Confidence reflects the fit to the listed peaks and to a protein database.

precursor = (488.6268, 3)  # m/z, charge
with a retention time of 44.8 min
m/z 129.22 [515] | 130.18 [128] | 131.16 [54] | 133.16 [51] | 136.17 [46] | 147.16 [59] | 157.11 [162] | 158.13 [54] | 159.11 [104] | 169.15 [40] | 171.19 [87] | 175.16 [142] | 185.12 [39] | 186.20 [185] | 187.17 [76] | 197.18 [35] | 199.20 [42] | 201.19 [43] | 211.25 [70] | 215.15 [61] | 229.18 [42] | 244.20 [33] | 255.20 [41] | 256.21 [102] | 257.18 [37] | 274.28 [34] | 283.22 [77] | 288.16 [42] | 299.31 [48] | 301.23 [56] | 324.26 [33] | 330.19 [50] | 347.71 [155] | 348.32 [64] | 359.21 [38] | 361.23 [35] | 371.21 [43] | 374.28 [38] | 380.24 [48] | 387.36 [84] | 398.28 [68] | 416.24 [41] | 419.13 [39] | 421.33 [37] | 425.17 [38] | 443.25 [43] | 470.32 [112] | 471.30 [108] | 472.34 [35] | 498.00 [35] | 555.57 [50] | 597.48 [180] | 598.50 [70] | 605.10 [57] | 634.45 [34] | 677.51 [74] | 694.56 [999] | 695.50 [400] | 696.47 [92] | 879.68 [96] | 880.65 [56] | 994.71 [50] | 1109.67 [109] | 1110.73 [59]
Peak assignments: 129.22 [a(2)], 157.11 [b(2)], 175.16 [y(1)], 256.21 [b(3)], 274.28 [y(2)], 299.31 [y(5)++], 347.71 [y(6)++], 387.36 [y(3)], 470.32 [b(5)], 498.00 [y(9)++], 555.57 [y(10)++], 597.48 [y(5)], 598.50 [y(5) isotope], 605.10 [y(11)++], 677.51 [y(6)-NH3], 694.56 [y(6)], 695.50 [y(6) isotope], 879.68 [y(8)], 880.65 [y(8) isotope], 994.71 [y(9)], 1109.67 [y(10)], 1110.73 [y(10) isotope]
Top hit: VGVVDDGKPPLLVR (confidence 0.99)
Precursor mass error: +5.3 ppm | Bonds covered: 10 of 13 | From protein: EF-hand domain-containing protein (Tb03.28C22.730, Q57WB3) | Location: 165-178 | Observed mass: 1462.859 Da

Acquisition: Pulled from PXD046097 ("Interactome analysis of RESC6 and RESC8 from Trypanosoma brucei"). organism=Trypanosoma brucei. The sample: strain: procyclic form 29-13; material: mitochondrial extract; extract: streptavidin pulldown of biotinylated proteins; genotype: RESC8-TurboID, RESC14 RNAi. The protein sample was treated with trypsin for digestion. Mass spectrometer: Orbitrap Fusion Lumos. Fragmentation method: HCD. Low-resolution MS/MS; allow 0.5 m/z on fragment masses.